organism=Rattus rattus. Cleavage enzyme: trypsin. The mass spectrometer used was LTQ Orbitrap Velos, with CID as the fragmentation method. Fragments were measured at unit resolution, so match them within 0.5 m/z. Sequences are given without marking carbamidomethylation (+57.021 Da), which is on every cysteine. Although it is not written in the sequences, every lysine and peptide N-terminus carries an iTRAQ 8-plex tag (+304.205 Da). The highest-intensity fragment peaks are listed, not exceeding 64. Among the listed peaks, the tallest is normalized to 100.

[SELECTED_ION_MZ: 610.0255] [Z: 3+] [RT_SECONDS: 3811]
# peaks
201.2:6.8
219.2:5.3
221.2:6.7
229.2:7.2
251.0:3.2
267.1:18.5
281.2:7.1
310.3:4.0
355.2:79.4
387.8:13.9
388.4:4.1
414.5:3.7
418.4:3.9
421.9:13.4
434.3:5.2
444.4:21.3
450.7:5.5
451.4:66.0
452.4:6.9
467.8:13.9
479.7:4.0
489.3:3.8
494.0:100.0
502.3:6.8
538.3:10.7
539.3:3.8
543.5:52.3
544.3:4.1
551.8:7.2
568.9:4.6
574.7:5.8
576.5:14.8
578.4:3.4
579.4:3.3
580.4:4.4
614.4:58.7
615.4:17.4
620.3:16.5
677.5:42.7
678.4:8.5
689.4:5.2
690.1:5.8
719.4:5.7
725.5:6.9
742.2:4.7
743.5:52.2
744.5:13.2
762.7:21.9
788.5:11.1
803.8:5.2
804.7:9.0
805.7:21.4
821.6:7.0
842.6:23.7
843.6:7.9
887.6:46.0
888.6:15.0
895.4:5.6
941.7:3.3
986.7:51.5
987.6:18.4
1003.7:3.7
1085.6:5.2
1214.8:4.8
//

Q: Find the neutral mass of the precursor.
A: 1827.055 Da, the result of (m/z minus 1.00728) times 3.

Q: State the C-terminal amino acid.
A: K, that is, lysine.

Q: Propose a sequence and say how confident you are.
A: {"SADVPLVVEYK": "99%"}

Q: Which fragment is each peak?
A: 494.0 b(7)^2, 451.4 y(1), 614.4 y(2), 543.5 b(8)^2, 743.5 y(3), 986.7 b(7), 887.6 b(6), 677.5 b(4), 842.6 y(4), 444.4 b(6)^2, 987.6 b(7) isotope, 615.4 y(2) isotope, 888.6 b(6) isotope, 576.5 y(7)^2, 387.8 b(5)^2, 421.9 y(4)^2, 744.5 y(3) isotope, 678.4 b(4) isotope, 843.6 y(4) isotope, 452.4 y(1) isotope, 725.5 y(3)-H2O, 1085.6 b(8), 434.3 y(1)-NH3, 689.4 b(10)^2, 1214.8 b(9), 578.4 b(3), 941.7 y(5)

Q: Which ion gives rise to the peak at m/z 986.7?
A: The ion observed at m/z 986.7 is b(7). It represents the first 7 residues (SADVPLV), charge 1+.

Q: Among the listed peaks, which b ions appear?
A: b3, b4, b5, b6, b7, b8, b9 and b10.

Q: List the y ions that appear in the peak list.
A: y1, y2, y3, y4, y5 and y7.